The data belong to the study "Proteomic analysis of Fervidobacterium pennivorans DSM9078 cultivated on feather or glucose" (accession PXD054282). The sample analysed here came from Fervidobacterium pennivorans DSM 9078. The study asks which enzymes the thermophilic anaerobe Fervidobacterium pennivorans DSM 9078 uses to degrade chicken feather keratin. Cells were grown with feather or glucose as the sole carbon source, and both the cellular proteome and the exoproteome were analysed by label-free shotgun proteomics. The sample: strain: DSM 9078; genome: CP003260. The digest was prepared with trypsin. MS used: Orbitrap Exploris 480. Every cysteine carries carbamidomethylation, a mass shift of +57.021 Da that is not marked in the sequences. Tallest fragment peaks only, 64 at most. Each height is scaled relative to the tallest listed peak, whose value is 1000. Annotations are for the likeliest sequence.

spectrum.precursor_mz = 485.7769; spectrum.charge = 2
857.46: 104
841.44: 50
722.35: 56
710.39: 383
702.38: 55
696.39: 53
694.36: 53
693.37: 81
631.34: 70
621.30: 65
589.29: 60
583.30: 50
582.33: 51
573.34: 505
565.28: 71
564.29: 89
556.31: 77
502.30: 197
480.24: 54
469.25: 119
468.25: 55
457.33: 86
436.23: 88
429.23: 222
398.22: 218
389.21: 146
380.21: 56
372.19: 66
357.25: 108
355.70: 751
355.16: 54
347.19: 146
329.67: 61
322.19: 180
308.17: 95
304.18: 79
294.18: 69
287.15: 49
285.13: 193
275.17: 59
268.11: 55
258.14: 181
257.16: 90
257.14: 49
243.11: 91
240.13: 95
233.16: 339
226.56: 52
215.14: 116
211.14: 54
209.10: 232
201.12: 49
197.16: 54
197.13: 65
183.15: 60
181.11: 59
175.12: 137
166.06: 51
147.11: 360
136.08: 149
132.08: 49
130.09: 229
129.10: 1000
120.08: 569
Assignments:
147.11,y1
275.17,y2
389.21,y3
502.30,y4
573.34,y5
710.39,y6
355.70,y6²⁺
857.46,y7
429.23,y7²⁺
398.22,b3
469.25,b4
696.39,b6
129.10,y1-H2O
130.09,y1-NH3
257.16,y2-H2O
258.14,y2-NH3
556.31,y5-NH3
693.37,y6-NH3
347.19,y6-NH3²⁺
380.21,b3-H2O
233.16,a2
181.11,int. HA-CO
209.10,int. HA
243.11,int. NQ
285.13,int. FH
322.19,int. HAL
436.23,int. HALN
120.08,Imm-F
Possible peptides:
- IFHALNQK, 99%
Mods: none | Elemental formula: C45H71N13O11 | Calculated monoisotopic mass: 969.5396 Da | Mass error: -0.4 ppm | Share of listed intensity explained: 73% | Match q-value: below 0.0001 | Taxon: Fervidobacterium pennivorans | Precursor neutral mass: 969.539 Da | Residues the ladder does not order: none